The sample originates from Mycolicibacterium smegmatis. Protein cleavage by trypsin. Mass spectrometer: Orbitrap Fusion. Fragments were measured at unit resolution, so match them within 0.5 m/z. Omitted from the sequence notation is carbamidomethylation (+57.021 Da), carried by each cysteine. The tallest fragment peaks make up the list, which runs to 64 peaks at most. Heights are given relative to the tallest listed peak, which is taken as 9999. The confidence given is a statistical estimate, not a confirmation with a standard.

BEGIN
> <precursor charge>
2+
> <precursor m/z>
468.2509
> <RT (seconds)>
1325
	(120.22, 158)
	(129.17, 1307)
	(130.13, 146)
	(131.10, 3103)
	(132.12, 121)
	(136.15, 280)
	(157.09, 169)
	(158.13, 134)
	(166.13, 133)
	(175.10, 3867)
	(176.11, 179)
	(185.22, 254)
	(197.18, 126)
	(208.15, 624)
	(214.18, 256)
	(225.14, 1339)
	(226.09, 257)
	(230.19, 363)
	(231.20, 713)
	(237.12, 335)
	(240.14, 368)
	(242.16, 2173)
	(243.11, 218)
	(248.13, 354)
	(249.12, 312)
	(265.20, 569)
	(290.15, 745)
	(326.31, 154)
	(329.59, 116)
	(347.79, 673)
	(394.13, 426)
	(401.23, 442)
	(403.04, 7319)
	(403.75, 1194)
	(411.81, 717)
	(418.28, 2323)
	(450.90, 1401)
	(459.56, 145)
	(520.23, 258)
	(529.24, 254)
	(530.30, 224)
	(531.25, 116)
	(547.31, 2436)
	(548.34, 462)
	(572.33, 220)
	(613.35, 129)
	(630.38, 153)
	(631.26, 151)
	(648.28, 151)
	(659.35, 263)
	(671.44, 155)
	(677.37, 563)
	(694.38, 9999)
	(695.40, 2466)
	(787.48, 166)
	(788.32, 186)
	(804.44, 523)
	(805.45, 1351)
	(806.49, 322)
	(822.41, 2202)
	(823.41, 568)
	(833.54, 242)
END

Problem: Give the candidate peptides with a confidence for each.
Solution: IQFEKDR
Reliability: confident

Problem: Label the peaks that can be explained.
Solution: 175.10 [y1], 214.18 [a2], 225.14 [b2-17], 242.16 [b2], 290.15 [y2], 347.79 [y5(2+)], 401.23 [y3-17], 411.81 [y6(2+)], 418.28 [y3], 529.24 [y4-18], 547.31 [y4], 548.34 [y4 isotope], 677.37 [y5-17], 694.38 [y5], 695.40 [y5 isotope], 804.44 [y6-18], 805.45 [y6-17], 806.49 [y6-17 isotope], 822.41 [y6], 823.41 [y6 isotope]

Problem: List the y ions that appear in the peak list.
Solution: y1, y2, y3, y4, y5 and y6.

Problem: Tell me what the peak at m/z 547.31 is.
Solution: m/z 547.31 is due to y4, that is, the last 4 residues (EKDR), charge 1+.

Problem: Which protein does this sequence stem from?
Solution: Ribonucleoside-diphosphate reductase subunit alpha 1 (nrdE1, P0CG99), residues 40 to 46.